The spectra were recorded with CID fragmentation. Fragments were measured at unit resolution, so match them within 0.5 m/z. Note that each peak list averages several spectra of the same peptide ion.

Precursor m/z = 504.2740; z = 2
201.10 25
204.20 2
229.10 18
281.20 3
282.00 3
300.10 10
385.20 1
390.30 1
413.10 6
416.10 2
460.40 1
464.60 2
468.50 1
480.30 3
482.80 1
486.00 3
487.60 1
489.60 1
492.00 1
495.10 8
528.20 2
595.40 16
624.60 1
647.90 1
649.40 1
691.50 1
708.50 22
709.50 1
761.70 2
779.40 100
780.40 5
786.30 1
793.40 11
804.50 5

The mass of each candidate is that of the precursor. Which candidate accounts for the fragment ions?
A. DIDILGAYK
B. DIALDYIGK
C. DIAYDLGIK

Option B: DIALDYIGK. Count of matched b and y ions: 3 for A, 12 for B and 6 for C.

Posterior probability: 99%
Peak labels:
201.10 → a(2)
204.20 → y(2)
229.10 → b(2)
282.00 → b(3)-H2O
300.10 → b(3)
413.10 → b(4)
480.30 → y(4)
595.40 → y(5)
708.50 → y(6)
709.50 → y(6) isotope
779.40 → y(7)
780.40 → y(7) isotope
804.50 → b(7)